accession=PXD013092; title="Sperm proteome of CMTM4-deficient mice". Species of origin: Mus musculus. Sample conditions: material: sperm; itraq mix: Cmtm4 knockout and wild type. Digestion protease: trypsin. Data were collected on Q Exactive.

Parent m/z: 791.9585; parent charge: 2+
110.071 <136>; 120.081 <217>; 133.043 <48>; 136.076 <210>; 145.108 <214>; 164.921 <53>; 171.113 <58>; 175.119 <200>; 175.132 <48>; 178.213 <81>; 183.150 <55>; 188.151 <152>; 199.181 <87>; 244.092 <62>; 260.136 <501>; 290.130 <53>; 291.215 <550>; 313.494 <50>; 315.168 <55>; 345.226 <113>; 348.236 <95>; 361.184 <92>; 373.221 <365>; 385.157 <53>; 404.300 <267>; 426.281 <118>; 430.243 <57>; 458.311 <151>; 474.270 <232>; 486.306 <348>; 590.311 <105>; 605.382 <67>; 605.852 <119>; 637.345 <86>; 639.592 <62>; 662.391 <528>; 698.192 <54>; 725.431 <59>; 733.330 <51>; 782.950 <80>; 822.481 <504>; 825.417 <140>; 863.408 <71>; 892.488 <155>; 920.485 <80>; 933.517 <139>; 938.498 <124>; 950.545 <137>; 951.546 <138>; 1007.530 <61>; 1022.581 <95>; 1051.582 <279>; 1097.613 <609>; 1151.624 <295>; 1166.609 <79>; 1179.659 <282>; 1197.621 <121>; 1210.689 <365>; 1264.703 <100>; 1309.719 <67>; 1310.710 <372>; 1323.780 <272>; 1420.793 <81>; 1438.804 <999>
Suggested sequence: (itraq4)-DLLFQPVAELK(itraq4) with a sodium ion in place of a proton (+21.982 Da); the site is not settled
Confidence: 0.90
From protein: ATP-dependent 6-phosphofructokinase, platelet type (Pfkp, Q9WUA3)
Taxon: Mus musculus
Observed mass: 1581.902 Da
Labelled peaks: 120.08: immonium F | 145.11: whole tag | 171.11: internal VA | 260.14: b1 | 291.22: y1 | 345.23: a2 | 373.22: b2 | 404.30: y2 | 458.31: a3 | 486.31: b3 | 605.85: y9 2+ | 662.39: y10 2+ | 725.43: y5 | 782.95: parent-H2O 2+ | 822.48: y6 | 933.52: y7-NH3 | 950.55: y7 | 951.55: y7 13C | 1097.61: y8 | 1210.69: y9 | 1323.78: y10